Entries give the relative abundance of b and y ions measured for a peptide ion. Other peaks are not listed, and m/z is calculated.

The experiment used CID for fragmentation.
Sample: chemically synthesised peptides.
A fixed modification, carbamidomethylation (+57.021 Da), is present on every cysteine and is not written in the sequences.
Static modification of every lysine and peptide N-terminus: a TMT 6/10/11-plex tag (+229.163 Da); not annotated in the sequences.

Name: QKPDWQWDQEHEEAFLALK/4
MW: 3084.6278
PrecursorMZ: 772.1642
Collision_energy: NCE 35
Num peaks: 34
358.23 2 b1
376.28 17 y1
464.29 29 b4^2+
489.36 26 y2
557.33 1 b5^2+
560.40 37 y3
621.36 3 b6^2+
643.87 1 y9^2+
646.33 9 b11^3+
673.48 19 y4
689.34 25 b12^3+
714.40 2 b7^2+
715.49 1 b2
732.36 53 b13^3+
756.04 77 b14^3+
758.71 1 y16^3+
805.06 100 b15^3+
820.55 12 y5
835.94 3 b9^2+
842.75 79 b16^3+
866.43 84 b17^3+
891.59 6 y6
900.46 9 b10^2+
904.13 13 b18^3+
910.14 1 y18^3+
927.57 1 b4
968.99 3 b11^2+
1020.63 4 y7
1033.51 1 b12^2+
1080.04 12 y15^2+
1133.55 3 b14^2+
1149.67 1 y8
1207.08 4 b15^2+
1299.14 2 b17^2+

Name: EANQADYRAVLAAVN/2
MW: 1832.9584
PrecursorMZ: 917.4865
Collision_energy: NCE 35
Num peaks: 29
359.21 4 b1
430.25 2 b2
487.29 2 y5
544.29 4 b3
586.36 1 y6
589.29 5 b8^2+
624.81 2 b9^2+
645.84 3 y12^2+
657.39 2 y7
672.35 7 b4
674.35 9 b10^2+
730.89 29 b11^2+
738.38 5 y14^2+
743.39 11 b5
766.41 37 b12^2+
801.93 31 b13^2+
813.49 12 y8
851.46 95 b14^2+
858.42 100 b6
976.56 45 y9
1091.58 1 y10
1162.62 2 y11
1177.58 2 b8
1347.69 3 b10
1404.72 1 y13
1460.77 2 b11
1475.76 2 y14
1531.81 2 b12
1602.84 3 b13

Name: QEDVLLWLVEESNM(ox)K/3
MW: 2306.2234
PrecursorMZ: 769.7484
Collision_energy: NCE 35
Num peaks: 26
358.23 7 b1
362.70 2 y4^2+
376.28 93 y1
427.22 5 y5^2+
487.27 2 b2
491.74 9 y6^2+
523.31 56 y2
541.27 23 y7^2+
597.82 12 y8^2+
602.30 9 b3
637.35 79 y3
690.86 9 y9^2+
701.37 9 b4
724.39 100 y4
814.45 23 b5
853.43 44 y5
910.99 5 y13^2+
927.53 60 b6
975.51 21 y14^2+
982.47 42 y6
1081.54 16 y7
1113.61 51 b7
1194.62 7 y8
1226.70 26 b8
1325.77 19 b9
1454.81 5 b10